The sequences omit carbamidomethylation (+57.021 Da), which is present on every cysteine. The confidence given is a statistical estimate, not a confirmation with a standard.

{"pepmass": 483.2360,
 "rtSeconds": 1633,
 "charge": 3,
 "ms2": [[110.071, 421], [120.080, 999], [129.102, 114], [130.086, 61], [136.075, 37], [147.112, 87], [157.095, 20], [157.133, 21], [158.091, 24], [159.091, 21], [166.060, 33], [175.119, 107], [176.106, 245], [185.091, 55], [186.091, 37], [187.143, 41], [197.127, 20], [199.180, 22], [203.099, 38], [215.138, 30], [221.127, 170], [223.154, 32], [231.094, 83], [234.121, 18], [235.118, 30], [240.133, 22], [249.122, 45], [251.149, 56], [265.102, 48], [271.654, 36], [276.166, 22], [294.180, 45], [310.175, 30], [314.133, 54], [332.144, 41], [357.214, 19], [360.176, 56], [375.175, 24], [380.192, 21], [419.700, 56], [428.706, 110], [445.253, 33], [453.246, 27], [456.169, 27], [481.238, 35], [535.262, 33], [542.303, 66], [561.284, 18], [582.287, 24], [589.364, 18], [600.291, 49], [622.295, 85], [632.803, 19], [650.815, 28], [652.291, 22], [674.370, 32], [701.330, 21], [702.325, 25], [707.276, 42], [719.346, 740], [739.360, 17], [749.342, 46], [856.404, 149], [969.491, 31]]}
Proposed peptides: {"FTTEIHPSCVTR": "very high, 99%"}
Elemental formula: C62H98N18O20S
Theoretical neutral mass: 1446.6925 Da
Share of listed intensity explained: 71%
Bonds covered: 9 of 11
Protein match: Ephrin type-A receptor 2 (EPHA2, P29317)
Location: 604-615
Precursor neutral mass: 1446.686 Da
Fragment assignments: y1 = 175.119; y2 = 276.166; y4 = 535.262; y5 = 622.295; y6 = 719.346; y6^2+ = 360.176; y7 = 856.404; y7^2+ = 428.706; y8 = 969.491; y10^2+ = 600.291; y11^2+ = 650.815; b2 = 249.122; y1-17 = 158.091; y6-18 = 701.330; y6-17 = 702.325; y7-18^2+ = 419.700; a2 = 221.127; PS-28 internal = 157.095; PS internal = 185.091; IH-28 internal = 223.154; TE internal = 231.094; HP internal = 235.118; IH internal = 251.149; TTE-18 internal = 314.133; TTE internal = 332.144; EIH internal = 380.192; TEIH internal = 481.238; imm. H = 110.071; imm. F = 120.080

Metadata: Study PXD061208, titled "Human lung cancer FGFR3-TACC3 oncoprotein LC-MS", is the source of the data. Taxon: Homo sapiens. The sample: strain: A549; material: cell lysate immunoprecipitate; extract: anti-FLAG immunoprecipitation. Peptides were generated by digestion with trypsin. Mass spectrometer Orbitrap Exploris 480, fragmentation HCD.